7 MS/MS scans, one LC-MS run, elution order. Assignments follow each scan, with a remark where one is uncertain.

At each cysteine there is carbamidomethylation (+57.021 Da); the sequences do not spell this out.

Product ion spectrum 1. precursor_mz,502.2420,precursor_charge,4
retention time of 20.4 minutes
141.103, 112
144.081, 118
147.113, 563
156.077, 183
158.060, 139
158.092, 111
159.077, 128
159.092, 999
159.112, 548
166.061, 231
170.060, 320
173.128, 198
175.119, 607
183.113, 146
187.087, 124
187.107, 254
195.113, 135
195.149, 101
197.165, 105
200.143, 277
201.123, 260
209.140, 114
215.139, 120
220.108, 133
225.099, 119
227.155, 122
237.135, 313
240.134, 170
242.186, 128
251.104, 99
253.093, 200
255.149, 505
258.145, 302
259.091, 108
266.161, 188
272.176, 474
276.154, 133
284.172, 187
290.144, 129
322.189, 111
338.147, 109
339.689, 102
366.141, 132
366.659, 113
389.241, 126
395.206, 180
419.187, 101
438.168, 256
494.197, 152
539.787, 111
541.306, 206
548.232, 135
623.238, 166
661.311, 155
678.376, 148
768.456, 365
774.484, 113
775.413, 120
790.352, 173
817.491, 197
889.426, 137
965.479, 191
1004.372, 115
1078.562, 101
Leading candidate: (ac)-ADHQEHDEVKGESLLEK, very high
Peak assignments:
141.103, 112 [none]
144.081, 118 [none]
147.113, 563 [y1]
156.077, 183 [none]
158.060, 139 [none]
158.092, 111 [none]
159.077, 128 [none]
159.092, 999 [none]
159.112, 548 [none]
166.061, 231 [none]
170.060, 320 [none]
173.128, 198 [none]
175.119, 607 [none]
183.113, 146 [none]
187.087, 124 [none]
187.107, 254 [none]
195.113, 135 [none]
195.149, 101 [none]
197.165, 105 [none]
200.143, 277 [none]
201.123, 260 [none]
209.140, 114 [none]
215.139, 120 [none]
220.108, 133 [none]
225.099, 119 [none]
227.155, 122 [none]
237.135, 313 [none]
240.134, 170 [none]
242.186, 128 [none]
251.104, 99 [none]
253.093, 200 [none]
255.149, 505 [none]
258.145, 302 [y2-H2O]
259.091, 108 [none]
266.161, 188 [none]
272.176, 474 [none]
276.154, 133 [y2]
284.172, 187 [none]
290.144, 129 [none]
322.189, 111 [none]
338.147, 109 [a3]
339.689, 102 [none]
366.141, 132 [b3]
366.659, 113 [none]
389.241, 126 [y3]
395.206, 180 [none]
419.187, 101 [none]
438.168, 256 [b7++]
494.197, 152 [b4]
539.787, 111 [none]
541.306, 206 [none]
548.232, 135 [none]
623.238, 166 [b5]
661.311, 155 [none]
678.376, 148 [none]
768.456, 365 [none]
774.484, 113 [none]
775.413, 120 [y7]
790.352, 173 [none]
817.491, 197 [none]
889.426, 137 [y15++]
965.479, 191 [none]
1004.372, 115 [b8]
1078.562, 101 [none]

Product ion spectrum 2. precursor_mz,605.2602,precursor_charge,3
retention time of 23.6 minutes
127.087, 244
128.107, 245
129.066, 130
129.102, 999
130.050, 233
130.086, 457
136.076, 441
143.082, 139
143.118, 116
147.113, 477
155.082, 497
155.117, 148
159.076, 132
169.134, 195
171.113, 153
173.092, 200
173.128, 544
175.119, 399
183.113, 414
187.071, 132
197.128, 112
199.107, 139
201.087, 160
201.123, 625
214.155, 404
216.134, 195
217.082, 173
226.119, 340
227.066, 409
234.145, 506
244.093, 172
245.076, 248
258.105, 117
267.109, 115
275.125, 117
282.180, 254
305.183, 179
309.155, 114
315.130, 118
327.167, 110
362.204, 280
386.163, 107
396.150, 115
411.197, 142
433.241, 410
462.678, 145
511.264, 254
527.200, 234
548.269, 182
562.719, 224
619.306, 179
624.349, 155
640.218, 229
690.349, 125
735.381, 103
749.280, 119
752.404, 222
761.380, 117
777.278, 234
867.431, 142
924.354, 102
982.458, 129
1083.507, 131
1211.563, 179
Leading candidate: (ac)-SDEEHHFEAAADAGASK, very high
Peak assignments:
127.087, 244 [none]
128.107, 245 [none]
129.066, 130 [none]
129.102, 999 [y1-H2O]
130.050, 233 [b1]
130.086, 457 [y1-NH3]
136.076, 441 [none]
143.082, 139 [none]
143.118, 116 [none]
147.113, 477 [y1]
155.082, 497 [none]
155.117, 148 [none]
159.076, 132 [none]
169.134, 195 [none]
171.113, 153 [none]
173.092, 200 [y4-NH3++]
173.128, 544 [none]
175.119, 399 [none]
183.113, 414 [none]
187.071, 132 [none]
197.128, 112 [none]
199.107, 139 [none]
201.087, 160 [none]
201.123, 625 [none]
214.155, 404 [none]
216.134, 195 [y2-H2O]
217.082, 173 [a2]
226.119, 340 [none]
227.066, 409 [b2-H2O]
234.145, 506 [y2]
244.093, 172 [int DAG]
245.076, 248 [b2]
258.105, 117 [none]
267.109, 115 [none]
275.125, 117 [none]
282.180, 254 [none]
305.183, 179 [y3]
309.155, 114 [none]
315.130, 118 [int ADAG]
327.167, 110 [none]
362.204, 280 [y4]
386.163, 107 [none]
396.150, 115 [int EEH]
411.197, 142 [none]
433.241, 410 [y5]
462.678, 145 [b7++]
511.264, 254 [none]
527.200, 234 [b8++]
548.269, 182 [y6]
562.719, 224 [b9++]
619.306, 179 [y7]
624.349, 155 [none]
640.218, 229 [b5]
690.349, 125 [y8]
735.381, 103 [none]
749.280, 119 [a6]
752.404, 222 [none]
761.380, 117 [y9]
777.278, 234 [b6]
867.431, 142 [none]
924.354, 102 [b7]
982.458, 129 [none]
1083.507, 131 [none]
1211.563, 179 [none]

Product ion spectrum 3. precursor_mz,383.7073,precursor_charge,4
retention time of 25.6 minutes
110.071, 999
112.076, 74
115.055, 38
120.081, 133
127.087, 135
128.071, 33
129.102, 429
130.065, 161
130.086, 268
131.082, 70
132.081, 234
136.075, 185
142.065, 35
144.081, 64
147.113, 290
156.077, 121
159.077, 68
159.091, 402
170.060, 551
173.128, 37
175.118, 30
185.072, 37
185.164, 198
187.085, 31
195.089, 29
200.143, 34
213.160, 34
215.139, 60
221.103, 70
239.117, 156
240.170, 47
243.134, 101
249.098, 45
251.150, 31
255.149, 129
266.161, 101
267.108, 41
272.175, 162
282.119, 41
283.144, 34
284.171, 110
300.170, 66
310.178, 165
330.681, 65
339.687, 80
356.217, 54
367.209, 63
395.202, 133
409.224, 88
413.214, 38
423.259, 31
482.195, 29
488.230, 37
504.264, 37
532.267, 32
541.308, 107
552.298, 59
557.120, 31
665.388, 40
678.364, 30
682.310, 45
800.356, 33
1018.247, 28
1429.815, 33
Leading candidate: unidentified

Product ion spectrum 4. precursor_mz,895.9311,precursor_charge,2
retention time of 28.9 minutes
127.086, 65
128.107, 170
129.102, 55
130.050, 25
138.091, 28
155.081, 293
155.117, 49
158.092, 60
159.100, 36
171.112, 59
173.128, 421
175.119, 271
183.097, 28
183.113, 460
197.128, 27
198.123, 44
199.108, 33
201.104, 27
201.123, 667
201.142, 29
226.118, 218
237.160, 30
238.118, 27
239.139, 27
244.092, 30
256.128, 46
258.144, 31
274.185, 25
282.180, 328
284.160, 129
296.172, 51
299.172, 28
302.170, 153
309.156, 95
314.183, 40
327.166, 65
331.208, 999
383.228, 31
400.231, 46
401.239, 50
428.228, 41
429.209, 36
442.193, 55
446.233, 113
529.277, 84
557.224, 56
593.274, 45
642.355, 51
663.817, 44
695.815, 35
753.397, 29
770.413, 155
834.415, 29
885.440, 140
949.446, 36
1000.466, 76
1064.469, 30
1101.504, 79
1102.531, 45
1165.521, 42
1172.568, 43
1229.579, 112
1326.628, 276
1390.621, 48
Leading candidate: VTVTPGATDDQIM(ox)DGVR, very high
Peak assignments:
127.086, 65 [int PG-CO]
128.107, 170 [none]
129.102, 55 [none]
130.050, 25 [none]
138.091, 28 [none]
155.081, 293 [int PG]
155.117, 49 [none]
158.092, 60 [y1-NH3]
159.100, 36 [none]
171.112, 59 [int TP-CO]
173.128, 421 [a2]
175.119, 271 [y1]
183.097, 28 [none]
183.113, 460 [b2-H2O]
197.128, 27 [none]
198.123, 44 [none]
199.108, 33 [int TP]
201.104, 27 [none]
201.123, 667 [b2]
201.142, 29 [none]
226.118, 218 [int PGA]
237.160, 30 [none]
238.118, 27 [int TPG-H2O]
239.139, 27 [none]
244.092, 30 [int DQ]
256.128, 46 [int TPG]
258.144, 31 [none]
274.185, 25 [y2]
282.180, 328 [b3-H2O]
284.160, 129 [int TVT-H2O]
296.172, 51 [none]
299.172, 28 [none]
302.170, 153 [int TVT]
309.156, 95 [none]
314.183, 40 [y3-NH3]
327.166, 65 [int TPGA]
331.208, 999 [y3]
383.228, 31 [b4-H2O]
400.231, 46 [none]
401.239, 50 [b4]
428.228, 41 [y4-H2O]
429.209, 36 [y4-NH3]
442.193, 55 [int PGATD]
446.233, 113 [y4]
529.277, 84 [none]
557.224, 56 [int PGATDD]
593.274, 45 [y5]
642.355, 51 [y6-CH4SO]
663.817, 44 [y13-CH4SO++]
695.815, 35 [y13++]
753.397, 29 [none]
770.413, 155 [y7-CH4SO]
834.415, 29 [y7]
885.440, 140 [y8-CH4SO]
949.446, 36 [y8]
1000.466, 76 [y9-CH4SO]
1064.469, 30 [y9]
1101.504, 79 [none]
1102.531, 45 [none]
1165.521, 42 [y10]
1172.568, 43 [none]
1229.579, 112 [y12-CH4SO]
1326.628, 276 [y13-CH4SO]
1390.621, 48 [y13]

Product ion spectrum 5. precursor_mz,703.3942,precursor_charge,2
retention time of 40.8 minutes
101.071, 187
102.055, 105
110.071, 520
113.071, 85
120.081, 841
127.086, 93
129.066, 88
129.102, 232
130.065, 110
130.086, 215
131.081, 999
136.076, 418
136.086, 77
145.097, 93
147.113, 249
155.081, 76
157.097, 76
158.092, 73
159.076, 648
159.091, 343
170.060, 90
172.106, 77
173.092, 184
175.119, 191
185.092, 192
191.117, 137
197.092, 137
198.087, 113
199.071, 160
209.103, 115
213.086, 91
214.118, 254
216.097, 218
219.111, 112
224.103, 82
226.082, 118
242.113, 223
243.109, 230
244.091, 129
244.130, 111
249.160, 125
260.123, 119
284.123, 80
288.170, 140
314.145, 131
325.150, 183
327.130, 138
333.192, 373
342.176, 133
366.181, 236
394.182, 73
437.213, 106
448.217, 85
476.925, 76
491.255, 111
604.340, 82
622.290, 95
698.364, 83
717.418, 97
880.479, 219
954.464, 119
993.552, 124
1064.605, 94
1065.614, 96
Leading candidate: VNQAIYLISTGAR, very high
Peak assignments:
101.071, 187 [immonium Q]
102.055, 105 [none]
110.071, 520 [none]
113.071, 85 [none]
120.081, 841 [none]
127.086, 93 [none]
129.066, 88 [none]
129.102, 232 [none]
130.065, 110 [none]
130.086, 215 [none]
131.081, 999 [none]
136.076, 418 [immonium Y]
136.086, 77 [none]
145.097, 93 [none]
147.113, 249 [none]
155.081, 76 [none]
157.097, 76 [none]
158.092, 73 [y1-NH3]
159.076, 648 [none]
159.091, 343 [none]
170.060, 90 [none]
172.106, 77 [none]
173.092, 184 [none]
175.119, 191 [y1]
185.092, 192 [none]
191.117, 137 [none]
197.092, 137 [b2-NH3]
198.087, 113 [none]
199.071, 160 [none]
209.103, 115 [none]
213.086, 91 [none]
214.118, 254 [b2]
216.097, 218 [none]
219.111, 112 [none]
224.103, 82 [none]
226.082, 118 [none]
242.113, 223 [none]
243.109, 230 [none]
244.091, 129 [none]
244.130, 111 [none]
249.160, 125 [none]
260.123, 119 [none]
284.123, 80 [none]
288.170, 140 [none]
314.145, 131 [none]
325.150, 183 [b3-NH3]
327.130, 138 [none]
333.192, 373 [none]
342.176, 133 [b3]
366.181, 236 [none]
394.182, 73 [none]
437.213, 106 [none]
448.217, 85 [none]
476.925, 76 [none]
491.255, 111 [y5]
604.340, 82 [y6]
622.290, 95 [none]
698.364, 83 [none]
717.418, 97 [y7]
880.479, 219 [y8]
954.464, 119 [none]
993.552, 124 [none]
1064.605, 94 [y10]
1065.614, 96 [y10 isotope]

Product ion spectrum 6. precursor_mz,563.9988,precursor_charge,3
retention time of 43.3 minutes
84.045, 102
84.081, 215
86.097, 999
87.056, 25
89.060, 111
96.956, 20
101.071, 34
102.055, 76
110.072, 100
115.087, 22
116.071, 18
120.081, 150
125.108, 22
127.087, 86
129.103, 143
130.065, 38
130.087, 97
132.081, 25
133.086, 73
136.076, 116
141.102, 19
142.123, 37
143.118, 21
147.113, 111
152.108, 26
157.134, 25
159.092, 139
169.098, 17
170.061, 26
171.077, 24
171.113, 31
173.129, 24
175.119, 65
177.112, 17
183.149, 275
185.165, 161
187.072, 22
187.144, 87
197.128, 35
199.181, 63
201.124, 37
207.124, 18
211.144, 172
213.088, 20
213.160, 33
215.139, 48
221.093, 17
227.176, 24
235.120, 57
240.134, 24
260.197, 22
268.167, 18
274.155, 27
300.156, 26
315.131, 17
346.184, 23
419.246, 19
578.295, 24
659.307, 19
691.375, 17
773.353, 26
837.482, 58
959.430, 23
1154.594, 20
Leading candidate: VIPLISTEPHETLLK, high
Peak assignments:
84.045, 102 [immonium E-H2O]
84.081, 215 [immonium K-NH3]
86.097, 999 [immonium L/I]
87.056, 25 [none]
89.060, 111 [none]
96.956, 20 [none]
101.071, 34 [none]
102.055, 76 [immonium E]
110.072, 100 [immonium H]
115.087, 22 [none]
116.071, 18 [none]
120.081, 150 [none]
125.108, 22 [none]
127.087, 86 [none]
129.103, 143 [y1-H2O]
130.065, 38 [none]
130.087, 97 [y1-NH3]
132.081, 25 [none]
133.086, 73 [none]
136.076, 116 [none]
141.102, 19 [none]
142.123, 37 [none]
143.118, 21 [none]
147.113, 111 [y1]
152.108, 26 [none]
157.134, 25 [none]
159.092, 139 [none]
169.098, 17 [none]
170.061, 26 [none]
171.077, 24 [none]
171.113, 31 [none]
173.129, 24 [none]
175.119, 65 [none]
177.112, 17 [none]
183.149, 275 [none]
185.165, 161 [a2]
187.072, 22 [none]
187.144, 87 [y3++]
197.128, 35 [none]
199.181, 63 [none]
201.124, 37 [none]
207.124, 18 [none]
211.144, 172 [none]
213.088, 20 [none]
213.160, 33 [b2]
215.139, 48 [none]
221.093, 17 [none]
227.176, 24 [none]
235.120, 57 [none]
240.134, 24 [none]
260.197, 22 [y2]
268.167, 18 [none]
274.155, 27 [none]
300.156, 26 [none]
315.131, 17 [none]
346.184, 23 [none]
419.246, 19 [y7++]
578.295, 24 [int PHETL]
659.307, 19 [none]
691.375, 17 [int PHETLL]
773.353, 26 [none]
837.482, 58 [y7]
959.430, 23 [none]
1154.594, 20 [none]

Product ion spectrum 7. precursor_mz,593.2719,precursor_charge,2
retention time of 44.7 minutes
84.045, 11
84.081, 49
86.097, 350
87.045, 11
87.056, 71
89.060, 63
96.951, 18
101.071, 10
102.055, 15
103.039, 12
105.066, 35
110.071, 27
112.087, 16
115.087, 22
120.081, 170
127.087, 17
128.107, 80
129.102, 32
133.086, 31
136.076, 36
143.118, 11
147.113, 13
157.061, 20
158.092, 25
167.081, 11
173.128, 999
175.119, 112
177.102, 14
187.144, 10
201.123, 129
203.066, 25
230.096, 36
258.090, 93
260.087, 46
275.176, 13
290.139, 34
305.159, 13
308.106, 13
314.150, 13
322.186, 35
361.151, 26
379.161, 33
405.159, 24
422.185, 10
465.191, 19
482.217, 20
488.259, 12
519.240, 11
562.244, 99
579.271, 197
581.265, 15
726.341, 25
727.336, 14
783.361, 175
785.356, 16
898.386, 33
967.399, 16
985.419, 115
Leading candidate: unknown

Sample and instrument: Digestion enzyme: trypsin. Which fragmentation method? HCD.